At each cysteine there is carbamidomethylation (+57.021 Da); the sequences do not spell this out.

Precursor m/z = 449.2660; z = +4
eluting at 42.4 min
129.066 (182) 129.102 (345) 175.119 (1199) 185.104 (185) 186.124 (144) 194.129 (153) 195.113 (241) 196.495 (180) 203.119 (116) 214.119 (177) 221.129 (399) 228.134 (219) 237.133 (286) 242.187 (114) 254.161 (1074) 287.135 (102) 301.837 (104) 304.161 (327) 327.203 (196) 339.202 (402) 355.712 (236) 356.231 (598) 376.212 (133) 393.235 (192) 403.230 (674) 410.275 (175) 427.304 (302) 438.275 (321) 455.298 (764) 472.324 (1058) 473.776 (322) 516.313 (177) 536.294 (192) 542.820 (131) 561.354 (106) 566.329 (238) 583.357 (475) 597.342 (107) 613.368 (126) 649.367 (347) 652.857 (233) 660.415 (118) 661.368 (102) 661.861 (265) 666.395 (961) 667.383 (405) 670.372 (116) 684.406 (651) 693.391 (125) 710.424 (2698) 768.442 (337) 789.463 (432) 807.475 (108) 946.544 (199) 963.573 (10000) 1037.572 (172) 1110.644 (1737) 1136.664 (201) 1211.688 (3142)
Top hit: KLNVQTFPRPPLVER (almost certain)
Formula: C82H136N24O21 | Precursor mass error: +2.1 ppm | Matched intensity: 84% | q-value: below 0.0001 | Protein: DUF427 domain-containing protein (SMACR_06858, A0A8S8ZPK4) | Taxon: Sordaria macrospora | Residues whose order the peaks leave open: K1-L2, P8-R9
Identified fragments:
129.066 (182)[none] 129.102 (345)[none] 175.119 (1199)[y1+] 185.104 (185)[none] 186.124 (144)[internal-NV-CO] 194.129 (153)[none] 195.113 (241)[internal-PP] 196.495 (180)[none] 203.119 (116)[none] 214.119 (177)[internal-NV] 221.129 (399)[none] 228.134 (219)[internal-LN] 237.133 (286)[none] 242.187 (114)[b2+] 254.161 (1074)[internal-PR] 287.135 (102)[y2-NH3+] 301.837 (104)[none] 304.161 (327)[y2+] 327.203 (196)[internal-LNV] 339.202 (402)[b3-NH3+] 355.712 (236)[y6++] 356.231 (598)[b3+] 376.212 (133)[none] 393.235 (192)[none] 403.230 (674)[y3+] 410.275 (175)[none] 427.304 (302)[a4+] 438.275 (321)[b4-NH3+] 455.298 (764)[b4+] 472.324 (1058)[none] 473.776 (322)[y8-NH3++] 516.313 (177)[y4+] 536.294 (192)[none] 542.820 (131)[b9++] 561.354 (106)[internal-PRPPL] 566.329 (238)[b5-NH3+] 583.357 (475)[b5+] 597.342 (107)[y10-H2O++] 613.368 (126)[y5+] 649.367 (347)[none] 652.857 (233)[none] 660.415 (118)[internal-PRPPLV] 661.368 (102)[y11-H2O++] 661.861 (265)[y11-NH3++] 666.395 (961)[b6-H2O+] 667.383 (405)[b6-NH3+] 670.372 (116)[y11++] 684.406 (651)[b6+] 693.391 (125)[y6-NH3+] 710.424 (2698)[y6+] 768.442 (337)[none] 789.463 (432)[none] 807.475 (108)[none] 946.544 (199)[y8-NH3+] 963.573 (10000)[y8+] 1037.572 (172)[none] 1110.644 (1737)[y9+] 1136.664 (201)[none] 1211.688 (3142)[y10+]

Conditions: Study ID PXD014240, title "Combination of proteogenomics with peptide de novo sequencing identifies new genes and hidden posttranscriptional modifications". The sample is from Sordaria macrospora. The sample: strain: R19027 (wild type); genotype: wild type; genome: PRJNA391581; material: mycelium; time: 7 days; medium: BMM liquid medium; method: trypsin digestion, pH 8. The protease used was trypsin.